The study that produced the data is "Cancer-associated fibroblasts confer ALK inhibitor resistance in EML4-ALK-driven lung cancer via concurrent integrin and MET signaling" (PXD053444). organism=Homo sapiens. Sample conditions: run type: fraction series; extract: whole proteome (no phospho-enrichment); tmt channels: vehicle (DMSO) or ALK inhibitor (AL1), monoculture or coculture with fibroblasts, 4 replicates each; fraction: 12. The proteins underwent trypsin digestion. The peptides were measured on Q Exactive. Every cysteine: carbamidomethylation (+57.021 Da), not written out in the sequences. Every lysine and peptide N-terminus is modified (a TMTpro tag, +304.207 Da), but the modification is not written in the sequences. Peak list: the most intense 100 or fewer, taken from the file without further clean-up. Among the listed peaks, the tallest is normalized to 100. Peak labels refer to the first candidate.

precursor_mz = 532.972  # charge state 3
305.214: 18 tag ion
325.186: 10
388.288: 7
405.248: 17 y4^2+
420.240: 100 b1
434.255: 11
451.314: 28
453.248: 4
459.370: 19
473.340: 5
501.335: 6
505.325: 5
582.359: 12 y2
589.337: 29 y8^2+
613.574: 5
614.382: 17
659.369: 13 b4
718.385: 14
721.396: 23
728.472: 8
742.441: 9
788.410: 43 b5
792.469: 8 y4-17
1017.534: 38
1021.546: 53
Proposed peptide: DPAAEARMK - 99%
Chemical formula: C56[13C]14H119N15[15N]4O20S | Monoisotopic mass: 1595.8951 Da | Explained intensity: 48% | Measured neutral mass: 1595.894 Da | Order not shown by the fragments: P2-A4, A6-R7, M8-K9